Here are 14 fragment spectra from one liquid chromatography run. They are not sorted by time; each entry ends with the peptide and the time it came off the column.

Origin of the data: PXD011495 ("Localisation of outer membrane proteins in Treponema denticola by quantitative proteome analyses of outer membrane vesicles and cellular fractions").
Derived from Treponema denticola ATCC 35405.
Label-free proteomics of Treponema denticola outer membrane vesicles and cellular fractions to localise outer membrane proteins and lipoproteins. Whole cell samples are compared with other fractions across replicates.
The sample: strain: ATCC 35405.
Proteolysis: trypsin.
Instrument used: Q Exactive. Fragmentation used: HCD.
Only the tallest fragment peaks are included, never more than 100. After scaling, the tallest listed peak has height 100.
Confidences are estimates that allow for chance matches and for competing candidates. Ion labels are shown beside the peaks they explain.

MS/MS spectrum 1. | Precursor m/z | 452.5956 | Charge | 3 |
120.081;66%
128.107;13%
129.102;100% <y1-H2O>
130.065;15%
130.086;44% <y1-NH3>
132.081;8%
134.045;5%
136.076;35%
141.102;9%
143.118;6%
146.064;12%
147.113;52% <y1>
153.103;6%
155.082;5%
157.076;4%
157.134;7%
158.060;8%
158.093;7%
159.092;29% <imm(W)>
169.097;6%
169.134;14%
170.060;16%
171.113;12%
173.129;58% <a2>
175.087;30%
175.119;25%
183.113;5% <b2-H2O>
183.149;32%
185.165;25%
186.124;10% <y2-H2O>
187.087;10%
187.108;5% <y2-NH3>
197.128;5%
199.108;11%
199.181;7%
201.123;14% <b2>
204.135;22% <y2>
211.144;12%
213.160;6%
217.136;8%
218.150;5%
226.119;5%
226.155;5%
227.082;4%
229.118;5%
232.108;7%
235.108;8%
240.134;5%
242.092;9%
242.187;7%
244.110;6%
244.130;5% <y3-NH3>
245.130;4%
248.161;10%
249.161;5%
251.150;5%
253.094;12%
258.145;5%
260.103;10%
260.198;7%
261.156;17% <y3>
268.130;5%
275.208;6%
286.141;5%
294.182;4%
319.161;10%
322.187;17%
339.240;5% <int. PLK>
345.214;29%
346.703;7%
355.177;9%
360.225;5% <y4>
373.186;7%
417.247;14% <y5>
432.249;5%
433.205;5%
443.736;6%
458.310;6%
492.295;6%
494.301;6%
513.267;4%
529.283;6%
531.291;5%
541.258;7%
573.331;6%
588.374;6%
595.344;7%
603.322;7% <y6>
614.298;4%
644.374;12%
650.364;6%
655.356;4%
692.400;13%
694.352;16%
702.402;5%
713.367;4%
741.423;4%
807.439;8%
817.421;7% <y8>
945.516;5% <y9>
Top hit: SLPLKDVWGVGGK (99%)
Elution time: 63.2 minutes

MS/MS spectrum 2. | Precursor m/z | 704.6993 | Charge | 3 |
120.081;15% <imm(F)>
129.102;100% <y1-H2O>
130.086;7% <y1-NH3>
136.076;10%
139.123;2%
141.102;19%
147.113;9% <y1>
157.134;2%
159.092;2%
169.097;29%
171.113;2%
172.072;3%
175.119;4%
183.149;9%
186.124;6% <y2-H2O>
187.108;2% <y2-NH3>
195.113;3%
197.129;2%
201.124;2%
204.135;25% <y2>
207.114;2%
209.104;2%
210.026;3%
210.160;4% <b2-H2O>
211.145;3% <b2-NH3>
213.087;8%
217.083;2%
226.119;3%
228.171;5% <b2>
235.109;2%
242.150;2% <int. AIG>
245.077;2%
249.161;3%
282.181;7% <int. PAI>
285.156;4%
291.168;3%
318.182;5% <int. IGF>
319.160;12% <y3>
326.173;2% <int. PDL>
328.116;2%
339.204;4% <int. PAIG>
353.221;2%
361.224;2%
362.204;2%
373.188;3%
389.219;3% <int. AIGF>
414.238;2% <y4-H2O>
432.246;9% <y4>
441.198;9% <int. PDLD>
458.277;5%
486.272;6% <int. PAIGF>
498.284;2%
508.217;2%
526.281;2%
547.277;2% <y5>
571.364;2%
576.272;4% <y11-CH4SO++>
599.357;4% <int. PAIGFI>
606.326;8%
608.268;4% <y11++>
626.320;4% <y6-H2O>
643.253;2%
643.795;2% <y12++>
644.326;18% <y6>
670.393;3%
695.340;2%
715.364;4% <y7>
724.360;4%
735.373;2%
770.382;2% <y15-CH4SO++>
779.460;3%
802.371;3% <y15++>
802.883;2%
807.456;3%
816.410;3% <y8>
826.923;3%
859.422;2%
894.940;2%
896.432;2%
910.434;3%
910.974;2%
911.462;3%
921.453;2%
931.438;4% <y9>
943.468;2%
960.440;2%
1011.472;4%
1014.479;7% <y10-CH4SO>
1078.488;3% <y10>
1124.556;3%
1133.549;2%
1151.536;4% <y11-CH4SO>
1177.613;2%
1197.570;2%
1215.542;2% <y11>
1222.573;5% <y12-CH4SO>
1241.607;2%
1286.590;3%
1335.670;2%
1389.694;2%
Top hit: KVPAIGFIAHM(+15.99)DTAPDLDGK (99%)
Elution time: 60.8 minutes

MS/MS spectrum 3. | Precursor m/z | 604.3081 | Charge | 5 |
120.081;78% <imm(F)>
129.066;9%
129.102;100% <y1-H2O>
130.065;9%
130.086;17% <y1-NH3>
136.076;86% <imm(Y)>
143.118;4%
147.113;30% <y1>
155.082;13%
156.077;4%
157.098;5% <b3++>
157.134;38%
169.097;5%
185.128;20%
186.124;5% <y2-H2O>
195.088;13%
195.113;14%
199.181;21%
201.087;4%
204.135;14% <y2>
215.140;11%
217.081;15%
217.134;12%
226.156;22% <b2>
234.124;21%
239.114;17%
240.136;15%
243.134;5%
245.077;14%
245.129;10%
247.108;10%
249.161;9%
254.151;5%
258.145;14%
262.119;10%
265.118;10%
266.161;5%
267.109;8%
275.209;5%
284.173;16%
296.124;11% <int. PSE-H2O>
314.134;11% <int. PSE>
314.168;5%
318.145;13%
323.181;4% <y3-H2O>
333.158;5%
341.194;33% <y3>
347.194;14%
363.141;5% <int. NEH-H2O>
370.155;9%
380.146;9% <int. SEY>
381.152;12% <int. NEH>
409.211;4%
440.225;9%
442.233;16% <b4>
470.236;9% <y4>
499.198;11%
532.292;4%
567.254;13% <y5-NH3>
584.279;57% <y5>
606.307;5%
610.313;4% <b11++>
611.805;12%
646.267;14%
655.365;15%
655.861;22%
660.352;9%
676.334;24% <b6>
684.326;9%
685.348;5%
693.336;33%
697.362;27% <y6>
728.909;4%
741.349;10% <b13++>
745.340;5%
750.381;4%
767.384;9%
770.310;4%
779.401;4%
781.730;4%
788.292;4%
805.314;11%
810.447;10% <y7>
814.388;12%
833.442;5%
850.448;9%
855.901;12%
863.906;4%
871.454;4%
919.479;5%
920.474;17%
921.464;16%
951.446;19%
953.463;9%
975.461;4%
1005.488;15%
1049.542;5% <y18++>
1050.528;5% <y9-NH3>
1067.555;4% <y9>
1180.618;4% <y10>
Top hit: KPSEYAPFKGNM(+15.99)DVEKLEQLINEHGK (99%)
Elution time: 67.9 minutes

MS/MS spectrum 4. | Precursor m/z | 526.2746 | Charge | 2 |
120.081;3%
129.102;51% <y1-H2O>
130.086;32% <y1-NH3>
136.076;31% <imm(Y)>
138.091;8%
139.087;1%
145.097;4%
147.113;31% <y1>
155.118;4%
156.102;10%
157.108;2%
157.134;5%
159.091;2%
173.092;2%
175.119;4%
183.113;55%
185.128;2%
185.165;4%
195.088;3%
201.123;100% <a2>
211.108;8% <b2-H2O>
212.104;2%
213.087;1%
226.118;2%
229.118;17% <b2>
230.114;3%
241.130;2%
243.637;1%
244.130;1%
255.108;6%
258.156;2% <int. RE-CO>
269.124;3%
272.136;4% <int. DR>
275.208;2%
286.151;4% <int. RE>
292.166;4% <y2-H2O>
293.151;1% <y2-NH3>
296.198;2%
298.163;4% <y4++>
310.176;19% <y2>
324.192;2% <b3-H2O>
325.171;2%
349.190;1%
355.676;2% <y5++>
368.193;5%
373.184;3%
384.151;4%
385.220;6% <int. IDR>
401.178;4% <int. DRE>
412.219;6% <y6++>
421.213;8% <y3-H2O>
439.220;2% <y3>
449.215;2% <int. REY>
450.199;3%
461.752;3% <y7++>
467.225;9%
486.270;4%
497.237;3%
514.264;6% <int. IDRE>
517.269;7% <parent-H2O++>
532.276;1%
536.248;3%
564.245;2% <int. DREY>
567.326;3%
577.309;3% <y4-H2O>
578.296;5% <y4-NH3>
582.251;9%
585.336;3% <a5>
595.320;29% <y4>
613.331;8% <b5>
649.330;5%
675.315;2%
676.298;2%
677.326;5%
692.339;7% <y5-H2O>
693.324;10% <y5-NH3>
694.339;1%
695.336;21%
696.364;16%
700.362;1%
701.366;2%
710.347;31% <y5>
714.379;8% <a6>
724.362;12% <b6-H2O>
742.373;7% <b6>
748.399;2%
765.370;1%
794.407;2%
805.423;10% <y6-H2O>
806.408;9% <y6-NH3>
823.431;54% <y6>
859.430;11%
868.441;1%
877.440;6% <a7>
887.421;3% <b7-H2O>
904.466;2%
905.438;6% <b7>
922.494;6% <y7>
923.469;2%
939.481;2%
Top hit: EVIDREYK (99%)
Elution time: 26.1 minutes

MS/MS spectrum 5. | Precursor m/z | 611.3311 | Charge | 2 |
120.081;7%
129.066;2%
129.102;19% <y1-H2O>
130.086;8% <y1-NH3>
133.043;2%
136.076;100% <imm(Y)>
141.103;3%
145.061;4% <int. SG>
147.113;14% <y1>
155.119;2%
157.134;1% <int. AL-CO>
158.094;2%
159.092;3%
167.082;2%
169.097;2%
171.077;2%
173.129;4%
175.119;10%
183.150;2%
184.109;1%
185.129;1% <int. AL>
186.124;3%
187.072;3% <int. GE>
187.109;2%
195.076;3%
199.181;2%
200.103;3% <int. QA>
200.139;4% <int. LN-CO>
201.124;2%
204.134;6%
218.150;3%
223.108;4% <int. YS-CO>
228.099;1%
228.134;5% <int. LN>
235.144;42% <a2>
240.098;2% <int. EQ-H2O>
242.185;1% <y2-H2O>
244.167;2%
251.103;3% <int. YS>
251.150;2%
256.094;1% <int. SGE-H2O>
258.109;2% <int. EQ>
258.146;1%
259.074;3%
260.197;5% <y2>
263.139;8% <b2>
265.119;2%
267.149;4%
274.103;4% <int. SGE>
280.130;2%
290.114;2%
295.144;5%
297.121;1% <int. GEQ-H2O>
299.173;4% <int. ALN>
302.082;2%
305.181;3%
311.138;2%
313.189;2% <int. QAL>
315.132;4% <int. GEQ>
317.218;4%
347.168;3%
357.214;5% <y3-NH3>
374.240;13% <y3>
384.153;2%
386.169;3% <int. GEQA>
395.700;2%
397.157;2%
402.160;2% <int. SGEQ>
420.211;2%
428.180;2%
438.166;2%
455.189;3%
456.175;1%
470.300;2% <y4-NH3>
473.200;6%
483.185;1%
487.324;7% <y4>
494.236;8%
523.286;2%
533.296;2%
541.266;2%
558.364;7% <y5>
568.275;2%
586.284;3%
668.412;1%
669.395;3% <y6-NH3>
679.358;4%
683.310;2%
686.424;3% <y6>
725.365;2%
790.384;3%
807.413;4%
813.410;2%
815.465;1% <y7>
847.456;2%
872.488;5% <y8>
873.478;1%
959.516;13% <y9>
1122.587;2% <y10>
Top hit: VYSGEQALNLK (99%)
Elution time: 46.9 minutes

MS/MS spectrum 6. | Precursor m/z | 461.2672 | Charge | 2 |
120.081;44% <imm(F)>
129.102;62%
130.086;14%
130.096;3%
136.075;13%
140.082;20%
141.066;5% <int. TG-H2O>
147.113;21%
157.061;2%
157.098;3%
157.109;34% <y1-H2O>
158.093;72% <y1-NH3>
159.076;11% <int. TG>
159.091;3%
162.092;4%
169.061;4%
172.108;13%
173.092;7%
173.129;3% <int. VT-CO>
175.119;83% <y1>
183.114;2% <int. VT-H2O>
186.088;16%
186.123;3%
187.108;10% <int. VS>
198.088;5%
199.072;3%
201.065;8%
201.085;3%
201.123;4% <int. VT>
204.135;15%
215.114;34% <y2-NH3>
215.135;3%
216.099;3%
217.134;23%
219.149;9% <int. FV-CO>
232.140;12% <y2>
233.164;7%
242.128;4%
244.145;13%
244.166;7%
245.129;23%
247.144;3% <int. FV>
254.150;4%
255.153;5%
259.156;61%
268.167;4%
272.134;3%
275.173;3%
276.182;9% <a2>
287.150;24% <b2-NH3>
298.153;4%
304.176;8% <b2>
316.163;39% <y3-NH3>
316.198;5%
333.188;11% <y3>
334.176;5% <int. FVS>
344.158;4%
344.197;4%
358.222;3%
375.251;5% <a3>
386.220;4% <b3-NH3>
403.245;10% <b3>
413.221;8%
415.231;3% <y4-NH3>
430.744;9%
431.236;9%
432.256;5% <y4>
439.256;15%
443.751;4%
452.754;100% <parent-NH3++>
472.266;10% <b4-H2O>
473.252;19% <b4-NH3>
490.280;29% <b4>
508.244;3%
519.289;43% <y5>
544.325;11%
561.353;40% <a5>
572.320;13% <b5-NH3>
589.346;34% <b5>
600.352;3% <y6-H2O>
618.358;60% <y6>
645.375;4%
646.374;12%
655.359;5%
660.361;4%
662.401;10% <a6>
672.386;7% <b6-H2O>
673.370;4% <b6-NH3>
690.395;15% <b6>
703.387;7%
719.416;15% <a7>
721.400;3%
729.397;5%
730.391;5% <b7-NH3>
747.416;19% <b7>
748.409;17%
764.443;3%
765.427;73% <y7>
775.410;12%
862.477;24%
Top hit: RFVSVTGR (99%)
Elution time: 31.1 minutes

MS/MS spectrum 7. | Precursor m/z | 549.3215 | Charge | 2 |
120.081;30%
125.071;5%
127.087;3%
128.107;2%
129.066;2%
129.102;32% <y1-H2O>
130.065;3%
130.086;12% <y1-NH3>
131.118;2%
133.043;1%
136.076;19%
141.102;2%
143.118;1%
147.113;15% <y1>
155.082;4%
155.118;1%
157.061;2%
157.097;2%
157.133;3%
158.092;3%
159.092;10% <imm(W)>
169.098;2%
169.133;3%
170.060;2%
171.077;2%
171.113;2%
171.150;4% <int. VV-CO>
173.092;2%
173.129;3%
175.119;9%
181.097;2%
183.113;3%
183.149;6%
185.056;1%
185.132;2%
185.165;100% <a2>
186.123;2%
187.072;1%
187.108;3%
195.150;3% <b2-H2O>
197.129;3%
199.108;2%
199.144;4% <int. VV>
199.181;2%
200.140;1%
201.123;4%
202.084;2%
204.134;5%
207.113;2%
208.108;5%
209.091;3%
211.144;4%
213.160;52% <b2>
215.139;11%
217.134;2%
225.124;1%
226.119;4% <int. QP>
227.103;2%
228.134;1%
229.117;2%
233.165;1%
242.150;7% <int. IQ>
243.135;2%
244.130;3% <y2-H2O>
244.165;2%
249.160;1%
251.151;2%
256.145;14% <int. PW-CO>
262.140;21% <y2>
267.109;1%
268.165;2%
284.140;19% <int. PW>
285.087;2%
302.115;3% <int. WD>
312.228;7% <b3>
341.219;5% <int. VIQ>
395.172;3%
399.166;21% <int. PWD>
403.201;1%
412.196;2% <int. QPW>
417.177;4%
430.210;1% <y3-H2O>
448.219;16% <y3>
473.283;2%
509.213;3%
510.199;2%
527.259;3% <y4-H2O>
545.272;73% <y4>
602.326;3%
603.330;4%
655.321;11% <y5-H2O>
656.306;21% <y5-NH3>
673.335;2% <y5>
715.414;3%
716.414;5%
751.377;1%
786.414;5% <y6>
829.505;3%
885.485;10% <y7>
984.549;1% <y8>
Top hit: LVVIQPWDK (99%)
Elution time: 65.7 minutes

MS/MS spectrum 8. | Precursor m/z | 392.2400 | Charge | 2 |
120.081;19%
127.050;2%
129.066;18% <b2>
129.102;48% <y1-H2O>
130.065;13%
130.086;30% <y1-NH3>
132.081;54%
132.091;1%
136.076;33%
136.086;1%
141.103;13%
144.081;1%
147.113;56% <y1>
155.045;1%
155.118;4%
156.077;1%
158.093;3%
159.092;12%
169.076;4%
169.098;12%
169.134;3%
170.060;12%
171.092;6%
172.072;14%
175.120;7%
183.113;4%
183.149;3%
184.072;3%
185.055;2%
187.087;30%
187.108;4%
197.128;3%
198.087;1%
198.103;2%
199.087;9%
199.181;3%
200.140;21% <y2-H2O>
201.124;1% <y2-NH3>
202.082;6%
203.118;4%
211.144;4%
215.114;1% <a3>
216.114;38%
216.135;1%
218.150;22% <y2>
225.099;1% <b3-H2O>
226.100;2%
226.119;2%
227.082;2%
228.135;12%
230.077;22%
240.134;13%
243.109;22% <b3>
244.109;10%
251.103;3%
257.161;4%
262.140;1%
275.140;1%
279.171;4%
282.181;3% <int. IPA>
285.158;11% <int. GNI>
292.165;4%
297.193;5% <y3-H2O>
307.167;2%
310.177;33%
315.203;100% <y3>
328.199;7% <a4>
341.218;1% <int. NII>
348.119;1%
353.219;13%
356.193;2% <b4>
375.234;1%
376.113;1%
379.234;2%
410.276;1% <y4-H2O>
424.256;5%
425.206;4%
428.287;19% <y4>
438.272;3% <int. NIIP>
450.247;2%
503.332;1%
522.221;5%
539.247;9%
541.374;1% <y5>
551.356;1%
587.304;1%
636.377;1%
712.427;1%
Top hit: AGNIIPAK (99%)
Elution time: 31.3 minutes

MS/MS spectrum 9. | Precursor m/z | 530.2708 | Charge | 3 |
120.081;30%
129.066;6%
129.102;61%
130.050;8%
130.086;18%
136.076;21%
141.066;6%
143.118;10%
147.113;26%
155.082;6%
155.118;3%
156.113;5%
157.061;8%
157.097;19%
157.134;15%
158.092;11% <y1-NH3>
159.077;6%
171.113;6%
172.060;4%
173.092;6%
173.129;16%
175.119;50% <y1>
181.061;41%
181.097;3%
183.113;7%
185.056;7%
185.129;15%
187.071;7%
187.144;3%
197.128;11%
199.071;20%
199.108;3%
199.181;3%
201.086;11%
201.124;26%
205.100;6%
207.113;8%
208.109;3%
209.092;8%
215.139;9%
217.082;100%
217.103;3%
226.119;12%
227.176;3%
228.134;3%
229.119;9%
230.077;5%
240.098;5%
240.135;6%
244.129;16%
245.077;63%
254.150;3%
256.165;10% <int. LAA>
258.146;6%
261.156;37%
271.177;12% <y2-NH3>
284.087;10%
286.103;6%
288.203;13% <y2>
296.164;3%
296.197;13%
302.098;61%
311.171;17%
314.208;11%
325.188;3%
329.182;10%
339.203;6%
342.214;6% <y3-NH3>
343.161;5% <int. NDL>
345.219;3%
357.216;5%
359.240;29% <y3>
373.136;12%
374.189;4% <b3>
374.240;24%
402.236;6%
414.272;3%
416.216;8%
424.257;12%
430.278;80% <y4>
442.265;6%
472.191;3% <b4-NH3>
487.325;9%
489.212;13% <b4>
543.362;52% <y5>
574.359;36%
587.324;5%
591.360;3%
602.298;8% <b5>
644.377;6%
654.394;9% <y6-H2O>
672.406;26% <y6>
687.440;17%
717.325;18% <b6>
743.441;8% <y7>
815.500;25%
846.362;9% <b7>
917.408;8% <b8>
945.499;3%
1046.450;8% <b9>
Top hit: KMNDLDEAELAAIR (99%)
Elution time: 59.0 minutes

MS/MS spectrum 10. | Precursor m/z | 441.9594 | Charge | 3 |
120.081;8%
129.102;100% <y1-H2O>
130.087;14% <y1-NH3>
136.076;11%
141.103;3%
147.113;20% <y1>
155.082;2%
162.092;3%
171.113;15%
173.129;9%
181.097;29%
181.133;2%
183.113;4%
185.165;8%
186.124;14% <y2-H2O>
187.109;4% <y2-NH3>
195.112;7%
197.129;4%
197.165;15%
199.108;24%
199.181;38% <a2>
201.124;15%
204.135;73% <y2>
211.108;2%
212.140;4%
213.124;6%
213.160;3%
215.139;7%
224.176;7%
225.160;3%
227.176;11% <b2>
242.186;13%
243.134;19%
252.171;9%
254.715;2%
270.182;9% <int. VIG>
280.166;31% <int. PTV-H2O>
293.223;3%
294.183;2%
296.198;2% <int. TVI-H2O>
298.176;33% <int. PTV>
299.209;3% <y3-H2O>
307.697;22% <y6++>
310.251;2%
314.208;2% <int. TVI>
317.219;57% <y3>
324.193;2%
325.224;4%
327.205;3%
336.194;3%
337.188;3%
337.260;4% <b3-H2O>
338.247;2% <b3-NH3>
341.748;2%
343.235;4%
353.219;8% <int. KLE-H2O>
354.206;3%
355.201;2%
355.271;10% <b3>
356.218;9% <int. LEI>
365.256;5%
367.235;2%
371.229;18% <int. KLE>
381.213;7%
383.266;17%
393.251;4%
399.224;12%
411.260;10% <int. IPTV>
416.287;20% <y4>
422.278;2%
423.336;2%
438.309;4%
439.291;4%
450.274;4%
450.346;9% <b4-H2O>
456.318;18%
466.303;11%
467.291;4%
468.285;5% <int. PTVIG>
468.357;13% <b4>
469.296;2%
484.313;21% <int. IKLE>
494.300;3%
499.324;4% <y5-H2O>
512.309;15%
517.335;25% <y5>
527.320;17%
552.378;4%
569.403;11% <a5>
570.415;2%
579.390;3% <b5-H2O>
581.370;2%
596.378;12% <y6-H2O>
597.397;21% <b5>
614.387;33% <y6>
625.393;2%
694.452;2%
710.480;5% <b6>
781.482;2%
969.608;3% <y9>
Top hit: IIKLEIPTVIGK (99%)
Elution time: 74.7 minutes

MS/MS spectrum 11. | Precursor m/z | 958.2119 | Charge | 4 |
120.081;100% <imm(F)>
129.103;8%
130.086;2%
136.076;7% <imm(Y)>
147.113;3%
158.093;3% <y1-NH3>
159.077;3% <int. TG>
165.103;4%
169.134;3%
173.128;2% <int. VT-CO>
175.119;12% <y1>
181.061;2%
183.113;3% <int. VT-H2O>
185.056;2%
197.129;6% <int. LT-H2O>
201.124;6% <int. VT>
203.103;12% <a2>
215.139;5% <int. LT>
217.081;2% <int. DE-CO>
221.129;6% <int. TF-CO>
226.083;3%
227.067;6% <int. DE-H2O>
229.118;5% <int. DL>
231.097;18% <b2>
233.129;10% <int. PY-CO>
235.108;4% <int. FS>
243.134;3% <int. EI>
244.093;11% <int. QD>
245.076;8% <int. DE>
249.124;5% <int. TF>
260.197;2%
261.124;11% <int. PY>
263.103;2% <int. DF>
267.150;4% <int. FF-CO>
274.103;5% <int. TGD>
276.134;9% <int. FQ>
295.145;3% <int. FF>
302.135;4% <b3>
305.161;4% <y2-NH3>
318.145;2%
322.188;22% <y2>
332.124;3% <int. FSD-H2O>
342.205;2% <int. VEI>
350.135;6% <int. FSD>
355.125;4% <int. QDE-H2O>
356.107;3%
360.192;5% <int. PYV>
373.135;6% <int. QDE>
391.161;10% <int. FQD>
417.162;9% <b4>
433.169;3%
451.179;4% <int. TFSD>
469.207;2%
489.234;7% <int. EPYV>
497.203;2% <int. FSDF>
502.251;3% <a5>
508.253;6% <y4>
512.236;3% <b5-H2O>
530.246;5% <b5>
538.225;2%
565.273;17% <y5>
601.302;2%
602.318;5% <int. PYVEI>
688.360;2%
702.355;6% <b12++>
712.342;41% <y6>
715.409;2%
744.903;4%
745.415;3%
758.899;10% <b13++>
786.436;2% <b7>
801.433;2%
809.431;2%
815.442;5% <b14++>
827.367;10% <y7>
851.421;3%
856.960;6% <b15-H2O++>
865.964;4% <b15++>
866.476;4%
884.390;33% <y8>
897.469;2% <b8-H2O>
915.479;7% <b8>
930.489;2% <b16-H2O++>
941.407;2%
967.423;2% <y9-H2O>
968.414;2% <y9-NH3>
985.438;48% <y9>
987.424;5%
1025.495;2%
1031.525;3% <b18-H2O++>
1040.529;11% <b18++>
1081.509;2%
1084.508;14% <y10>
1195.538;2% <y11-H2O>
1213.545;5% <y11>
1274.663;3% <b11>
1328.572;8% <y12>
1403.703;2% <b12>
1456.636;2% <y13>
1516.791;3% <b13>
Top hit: TEADLKKEPYVEILTFSDFFQDEVTGDFGGEFR (99%)
Elution time: 81.0 minutes

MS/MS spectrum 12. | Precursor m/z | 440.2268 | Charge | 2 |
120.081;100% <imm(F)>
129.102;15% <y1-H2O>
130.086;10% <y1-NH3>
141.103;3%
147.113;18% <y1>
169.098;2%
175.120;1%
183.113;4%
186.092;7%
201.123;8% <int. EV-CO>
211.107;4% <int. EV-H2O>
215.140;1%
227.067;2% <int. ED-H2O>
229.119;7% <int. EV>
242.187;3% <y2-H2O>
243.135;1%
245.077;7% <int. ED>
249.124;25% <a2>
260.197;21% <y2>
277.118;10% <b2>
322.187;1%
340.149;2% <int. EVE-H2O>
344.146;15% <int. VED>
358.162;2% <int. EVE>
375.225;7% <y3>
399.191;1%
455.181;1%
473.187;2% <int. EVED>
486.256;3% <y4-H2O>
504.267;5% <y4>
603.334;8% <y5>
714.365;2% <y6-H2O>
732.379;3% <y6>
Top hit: FEVEDLK (99%)
Elution time: 49.7 minutes

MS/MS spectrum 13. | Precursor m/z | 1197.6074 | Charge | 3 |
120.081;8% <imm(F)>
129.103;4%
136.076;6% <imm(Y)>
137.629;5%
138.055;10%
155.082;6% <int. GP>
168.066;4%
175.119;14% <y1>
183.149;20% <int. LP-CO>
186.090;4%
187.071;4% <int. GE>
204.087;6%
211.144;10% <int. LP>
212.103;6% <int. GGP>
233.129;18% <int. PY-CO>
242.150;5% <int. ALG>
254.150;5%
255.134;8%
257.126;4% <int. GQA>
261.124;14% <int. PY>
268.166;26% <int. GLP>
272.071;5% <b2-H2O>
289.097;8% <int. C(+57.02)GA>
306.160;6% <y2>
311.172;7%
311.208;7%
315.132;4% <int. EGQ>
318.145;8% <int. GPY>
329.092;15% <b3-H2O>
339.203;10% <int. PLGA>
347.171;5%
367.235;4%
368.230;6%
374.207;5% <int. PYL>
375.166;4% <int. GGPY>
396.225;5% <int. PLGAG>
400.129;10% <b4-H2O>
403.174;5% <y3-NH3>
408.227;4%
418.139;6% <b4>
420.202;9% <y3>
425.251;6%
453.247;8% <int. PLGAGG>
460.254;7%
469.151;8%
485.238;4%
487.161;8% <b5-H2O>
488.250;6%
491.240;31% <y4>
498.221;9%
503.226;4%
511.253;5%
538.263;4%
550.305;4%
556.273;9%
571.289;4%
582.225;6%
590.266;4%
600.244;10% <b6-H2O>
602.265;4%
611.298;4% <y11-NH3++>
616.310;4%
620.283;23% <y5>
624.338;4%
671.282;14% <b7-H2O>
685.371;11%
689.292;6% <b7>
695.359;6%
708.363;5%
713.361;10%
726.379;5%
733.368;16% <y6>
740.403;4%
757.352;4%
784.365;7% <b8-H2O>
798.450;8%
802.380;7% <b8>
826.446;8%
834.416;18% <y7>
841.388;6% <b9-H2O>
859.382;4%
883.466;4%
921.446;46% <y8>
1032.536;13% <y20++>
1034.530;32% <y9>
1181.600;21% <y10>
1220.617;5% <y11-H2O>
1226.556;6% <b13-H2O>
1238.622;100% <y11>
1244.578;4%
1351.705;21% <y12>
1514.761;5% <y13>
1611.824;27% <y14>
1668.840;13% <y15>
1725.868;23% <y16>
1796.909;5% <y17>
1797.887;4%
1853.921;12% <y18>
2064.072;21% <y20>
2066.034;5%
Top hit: EC(+57.02)GASIALGEGQALGLPLGAGGPYLGFLSTIEANMR (99%)
Elution time: 83.3 minutes

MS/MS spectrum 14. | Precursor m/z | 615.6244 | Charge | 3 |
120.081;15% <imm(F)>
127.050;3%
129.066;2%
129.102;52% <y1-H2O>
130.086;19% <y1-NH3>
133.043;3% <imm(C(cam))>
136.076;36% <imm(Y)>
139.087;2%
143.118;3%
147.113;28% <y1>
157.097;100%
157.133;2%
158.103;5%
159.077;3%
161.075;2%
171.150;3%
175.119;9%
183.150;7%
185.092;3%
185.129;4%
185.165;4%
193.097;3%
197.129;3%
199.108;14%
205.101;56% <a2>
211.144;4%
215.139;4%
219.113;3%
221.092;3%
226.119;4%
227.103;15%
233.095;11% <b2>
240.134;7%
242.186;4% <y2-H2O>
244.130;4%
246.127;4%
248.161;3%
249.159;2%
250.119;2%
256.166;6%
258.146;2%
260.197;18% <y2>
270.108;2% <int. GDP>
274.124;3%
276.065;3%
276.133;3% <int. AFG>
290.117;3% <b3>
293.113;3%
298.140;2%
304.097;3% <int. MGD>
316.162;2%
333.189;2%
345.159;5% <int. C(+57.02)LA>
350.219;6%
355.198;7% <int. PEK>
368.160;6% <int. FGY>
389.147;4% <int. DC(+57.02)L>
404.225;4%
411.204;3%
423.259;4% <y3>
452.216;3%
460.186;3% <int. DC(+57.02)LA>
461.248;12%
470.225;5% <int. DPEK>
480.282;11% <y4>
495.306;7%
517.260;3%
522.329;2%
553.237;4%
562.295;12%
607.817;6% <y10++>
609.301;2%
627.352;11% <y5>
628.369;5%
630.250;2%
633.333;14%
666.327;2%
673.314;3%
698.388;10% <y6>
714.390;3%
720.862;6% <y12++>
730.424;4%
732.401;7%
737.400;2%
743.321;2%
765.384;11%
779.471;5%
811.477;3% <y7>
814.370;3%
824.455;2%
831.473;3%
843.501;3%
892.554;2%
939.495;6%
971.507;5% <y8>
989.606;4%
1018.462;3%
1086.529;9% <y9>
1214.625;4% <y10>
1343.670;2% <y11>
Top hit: TMGDPEKDC(+57.02)LAFGYLK (99%)
Elution time: 66.2 minutes